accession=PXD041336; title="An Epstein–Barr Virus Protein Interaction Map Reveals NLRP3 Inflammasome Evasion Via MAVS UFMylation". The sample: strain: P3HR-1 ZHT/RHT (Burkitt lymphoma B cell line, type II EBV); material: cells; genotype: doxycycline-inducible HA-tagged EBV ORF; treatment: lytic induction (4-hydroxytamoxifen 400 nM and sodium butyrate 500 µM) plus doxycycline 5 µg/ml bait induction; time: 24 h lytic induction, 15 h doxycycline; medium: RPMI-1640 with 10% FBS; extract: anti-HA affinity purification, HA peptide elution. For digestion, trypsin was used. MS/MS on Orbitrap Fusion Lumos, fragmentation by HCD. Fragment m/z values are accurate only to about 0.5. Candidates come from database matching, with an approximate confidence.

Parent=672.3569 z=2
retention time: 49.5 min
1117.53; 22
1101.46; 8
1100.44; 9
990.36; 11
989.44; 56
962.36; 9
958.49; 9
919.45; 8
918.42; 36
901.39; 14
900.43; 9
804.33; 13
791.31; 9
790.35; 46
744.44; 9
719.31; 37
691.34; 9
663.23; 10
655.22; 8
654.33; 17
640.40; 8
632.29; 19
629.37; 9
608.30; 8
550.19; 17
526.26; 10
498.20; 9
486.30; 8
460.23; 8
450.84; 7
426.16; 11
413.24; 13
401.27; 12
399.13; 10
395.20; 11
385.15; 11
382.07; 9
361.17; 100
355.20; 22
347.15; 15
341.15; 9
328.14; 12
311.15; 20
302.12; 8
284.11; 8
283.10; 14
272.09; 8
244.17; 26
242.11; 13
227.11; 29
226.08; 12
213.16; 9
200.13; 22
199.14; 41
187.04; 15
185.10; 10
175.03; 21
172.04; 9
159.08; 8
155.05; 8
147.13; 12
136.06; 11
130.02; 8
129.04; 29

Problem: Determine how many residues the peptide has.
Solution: Number of residues: 12.

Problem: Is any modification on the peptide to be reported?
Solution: No.

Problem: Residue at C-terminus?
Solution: R (arginine).

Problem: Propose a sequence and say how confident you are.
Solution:
- LLQAQASGVDWR: confident

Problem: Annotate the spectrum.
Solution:
159.08,imm(W)
175.03,y1
199.14,a2
227.11,b2
355.20,b3
361.17,y2
426.16,b4
450.84,y8-H2O++
486.30,y9-H2O++
526.26,a5
608.30,b6-NH3
632.29,y5
663.23,precursor-H2O++
719.31,y6
790.35,y7
791.31,y7 13C
900.43,y8-H2O
901.39,y8-NH3
918.42,y8
919.45,y8 13C
989.44,y9
990.36,y9 13C
1100.44,y10-NH3
1101.46,y10-NH3 13C
1117.53,y10

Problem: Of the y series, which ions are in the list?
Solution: y1, y2, y5, y6, y7, y8, y9 and y10.

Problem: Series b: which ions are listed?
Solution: b2, b3 and b4.

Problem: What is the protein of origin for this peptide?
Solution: Polynucleotide 5'-hydroxyl-kinase NOL9 (NOL9, Q5SY16), residues 52 to 63.

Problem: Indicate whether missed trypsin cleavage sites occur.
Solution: Missed cleavages: none.